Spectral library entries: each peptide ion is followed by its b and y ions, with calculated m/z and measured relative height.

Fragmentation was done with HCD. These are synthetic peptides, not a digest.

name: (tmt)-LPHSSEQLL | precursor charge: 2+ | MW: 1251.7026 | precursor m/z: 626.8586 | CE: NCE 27
132.102 = 200 y1
245.186 = 300 y2
332.703 = 200 b4 2+
343.254 = 600 b1
373.245 = 200 y3
376.219 = 200 b5 2+
440.740 = 1200 b6 2+
504.769 = 10000 b7 2+
561.311 = 6899 b8 2+
577.366 = 700 b3
664.398 = 300 b4
751.430 = 200 b5
880.473 = 600 b6
910.463 = 100 y8
1008.531 = 300 b7

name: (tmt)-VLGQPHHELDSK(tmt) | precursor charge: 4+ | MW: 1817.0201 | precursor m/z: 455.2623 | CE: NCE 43
232.158 = 200 y2 2+
329.239 = 10000 b1
376.276 = 5898 y1
431.261 = 1100 b6 2+
442.323 = 5200 b2
463.308 = 8599 y2
479.264 = 500 y6 2+
499.344 = 5898 b3
499.790 = 800 b7 2+
547.793 = 200 y7 2+
564.312 = 700 b8 2+
578.335 = 3799 y3
627.403 = 5601 b4
691.419 = 1200 y4
724.456 = 200 b5
820.461 = 1000 y5
861.514 = 1801 b6
957.520 = 300 y6

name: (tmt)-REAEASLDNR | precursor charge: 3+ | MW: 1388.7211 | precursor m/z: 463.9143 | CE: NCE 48
175.119 = 4600 y1
193.639 = 1600 b1 2+
258.161 = 1300 b2 2+
289.162 = 10000 y2
293.679 = 400 b3 2+
358.200 = 3101 b4 2+
386.271 = 500 b1
393.719 = 1100 b5 2+
404.189 = 1000 y3
437.235 = 1500 b6 2+
493.777 = 200 b7 2+
517.273 = 600 y4
551.291 = 500 b8 2+
604.305 = 1000 y5
675.342 = 500 y6
715.394 = 700 b4
786.431 = 400 b5
804.385 = 100 y7
873.463 = 500 b6
875.422 = 200 y8

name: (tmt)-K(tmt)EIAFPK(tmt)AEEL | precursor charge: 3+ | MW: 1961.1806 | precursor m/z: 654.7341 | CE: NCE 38
132.102 = 300 y1
261.145 = 200 y2
294.218 = 900 b1 2+
358.739 = 8799 b2 2+
415.281 = 6401 b3 2+
450.800 = 10000 b4 2+
458.271 = 700 y6 2+
524.334 = 6802 b5 2+
531.805 = 400 y7 2+
572.860 = 300 b6 2+
587.428 = 600 b1
716.471 = 900 b2
751.489 = 500 b7 2+
787.008 = 200 b8 2+
818.482 = 700 y5
829.555 = 900 b3
851.529 = 400 b9 2+
900.592 = 1801 b4
915.535 = 6401 y6
1047.660 = 1600 b5
1062.603 = 1500 y7
1133.640 = 1200 y8
1246.724 = 500 y9
1375.767 = 300 y10

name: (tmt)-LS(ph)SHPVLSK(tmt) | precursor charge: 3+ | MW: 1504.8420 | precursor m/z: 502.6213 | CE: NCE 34
343.254 = 500 b1
367.675 = 1600 b4 2+
376.276 = 1700 y1
386.760 = 3401 y5 2+
416.202 = 500 b5 2+
455.290 = 100 y6 2+
463.308 = 5898 y2
465.736 = 1000 b6 2+
498.806 = 100 y7 2+
510.253 = 200 b2
522.278 = 200 b7 2+
576.392 = 10000 y3
597.285 = 200 b3
675.460 = 2100 y4
734.344 = 1500 b4
772.513 = 2200 y5

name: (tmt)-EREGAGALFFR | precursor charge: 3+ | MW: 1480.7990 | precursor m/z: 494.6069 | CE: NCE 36
175.119 = 7402 y1
235.132 = 200 y3 2+
258.161 = 2000 b2 2+
291.674 = 400 y4 2+
322.187 = 1899 y2
322.682 = 700 b3 2+
351.193 = 700 b4 2+
359.213 = 800 b1
386.711 = 300 b5 2+
415.222 = 1200 b6 2+
450.740 = 5498 b7 2+
469.256 = 5200 y3
507.283 = 10000 b8 2+
515.314 = 100 b2
562.304 = 1400 y10 2+
580.817 = 6401 b9 2+
582.340 = 3999 y4
653.377 = 1700 y5
654.351 = 2100 b10 2+
710.398 = 5000 y6
781.436 = 1200 y7
829.437 = 500 b6
838.457 = 2500 y8
900.474 = 1801 b7
967.500 = 1500 y9
1013.558 = 2200 b8
1123.601 = 200 y10
1160.626 = 700 b9

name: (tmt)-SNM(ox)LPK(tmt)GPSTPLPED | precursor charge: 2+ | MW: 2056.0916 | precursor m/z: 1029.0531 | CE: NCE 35
263.087 = 600 y2
317.202 = 1000 b1
360.140 = 10000 y3
431.245 = 1200 b2
473.224 = 500 y4
570.277 = 900 y5
578.281 = 1500 b3
601.852 = 900 b7 2+
671.325 = 200 y6
691.365 = 1700 b4
693.894 = 1600 b9 2+
744.418 = 3301 b10 2+
792.945 = 200 b11 2+
849.487 = 2600 b12 2+
855.409 = 200 y8
912.431 = 300 y9
962.534 = 400 b14 2+
1145.675 = 400 b6
1202.697 = 300 b7
1269.689 = 200 y10
1366.742 = 1000 y11
1479.826 = 200 y12
1487.829 = 300 b10

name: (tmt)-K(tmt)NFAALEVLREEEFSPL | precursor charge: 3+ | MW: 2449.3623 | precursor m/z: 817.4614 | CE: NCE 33
229.155 = 10000 y2
294.218 = 200 b1 2+
316.187 = 1300 y3
351.239 = 300 b2 2+
424.773 = 800 b3 2+
460.292 = 1600 b4 2+
495.810 = 1700 b5 2+
552.352 = 1000 b6 2+
587.428 = 200 b1
616.874 = 1400 b7 2+
666.408 = 700 b8 2+
722.950 = 300 b9 2+
801.001 = 200 b10 2+
865.522 = 200 b11 2+
919.577 = 100 b4
930.043 = 500 b12 2+
994.565 = 1801 b13 2+
1006.484 = 200 y8
1068.099 = 1801 b14 2+
1111.615 = 4299 b15 2+
1119.568 = 200 y9
1218.636 = 300 y10
1347.679 = 300 y11
1460.763 = 200 y12
1531.800 = 100 y13

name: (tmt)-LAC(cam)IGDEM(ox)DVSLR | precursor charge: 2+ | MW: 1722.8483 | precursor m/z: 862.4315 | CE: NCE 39
175.119 = 5796 y1
288.203 = 1014 y2
343.254 = 6958 b1
375.235 = 1014 y3
414.291 = 4204 b2
474.303 = 10000 y4
574.322 = 4204 b3
589.330 = 870 y5
687.406 = 1740 b4
744.428 = 870 b5
859.455 = 2898 b6
988.497 = 870 b7